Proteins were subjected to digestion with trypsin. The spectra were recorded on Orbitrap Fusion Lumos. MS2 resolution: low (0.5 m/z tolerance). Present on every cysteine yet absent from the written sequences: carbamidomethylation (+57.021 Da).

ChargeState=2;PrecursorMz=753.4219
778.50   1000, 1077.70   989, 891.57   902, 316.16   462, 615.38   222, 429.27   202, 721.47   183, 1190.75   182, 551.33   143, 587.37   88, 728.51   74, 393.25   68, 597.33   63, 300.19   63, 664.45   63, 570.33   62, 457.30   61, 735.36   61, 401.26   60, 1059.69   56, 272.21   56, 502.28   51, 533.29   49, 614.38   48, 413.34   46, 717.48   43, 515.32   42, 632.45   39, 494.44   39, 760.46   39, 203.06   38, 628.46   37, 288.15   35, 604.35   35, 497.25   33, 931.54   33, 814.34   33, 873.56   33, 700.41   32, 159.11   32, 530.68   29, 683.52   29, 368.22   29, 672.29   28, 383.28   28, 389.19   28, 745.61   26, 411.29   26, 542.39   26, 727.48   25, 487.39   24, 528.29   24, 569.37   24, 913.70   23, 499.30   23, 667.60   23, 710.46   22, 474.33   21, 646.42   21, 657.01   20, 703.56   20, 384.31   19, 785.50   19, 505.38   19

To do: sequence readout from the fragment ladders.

The precursor is at m/z 753.4219, its charge is 2+, and its neutral mass is 1504.829 Da.

The y-ion series, read from the C-terminus, with a start of 19.018 (water plus a proton):
y(n) 393.25: +374.23 = residues not identified by this step
y(n) 494.44: +101.19 = T
y(n) 551.33: +56.89 = G
y(n) 664.45: +113.12 = L/I
y(n) 721.47: +57.02 = G
y(n) 778.50: +57.03 = G
y(n) 891.57: +113.07 = L/I
y(n) 1077.70: +186.13 = W
y(n) 1190.75: +113.05 = L/I
Step from the last y ion to MH+: 315.09 = a gap consistent with E + W

Take a proton (1.007) as the start and read the b series from the N-terminus:
b2 203.06: +202.05 = a gap consistent with A + M, or D + S, or T + T
b3 316.16: +113.10 = L/I
b4 429.27: +113.11 = L/I
b5 615.38: +186.11 = W
b6 728.51: +113.13 = L/I
b7 785.50: +56.99 = G

Result: <202.05>LLWLGGLGT<374.23>, incomplete where a mass is shown. L stands for leucine or isoleucine, which have the same mass.

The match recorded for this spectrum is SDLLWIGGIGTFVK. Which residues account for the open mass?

202.05 = SD (calculated 202.059)
374.23 = FVK (calculated 374.232)
Peptide mass: 1504.829 Da (calculated).

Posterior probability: 99%
Explained peaks: 393.25 [y3 +FVK]; 494.44 [y4 +T]; 551.33 [y5 +G]; 664.45 [y6 +I]; 721.47 [y7 +G]; 778.50 [y8 +G]; 891.57 [y9 +I]; 1077.70 [y10 +W]; 1190.75 [y11 +L]; 203.06 [b2 +SD]; 316.16 [b3 +L]; 429.27 [b4 +L]; 615.38 [b5 +W]; 728.51 [b6 +I]; 785.50 [b7 +G]; 533.29 [y5-H2O]; 646.42 [y6-H2O]; 703.56 [y7-H2O]; 760.46 [y8-H2O]; 873.56 [y9-H2O]; 1059.69 [y10-H2O]; 411.29 [b4-H2O]; 597.33 [b5-H2O]; 710.46 [b6-H2O]; 288.15 [a3]; 401.26 [a4]; 587.37 [a5]; 700.41 [a6]; 159.11 [Imm-W]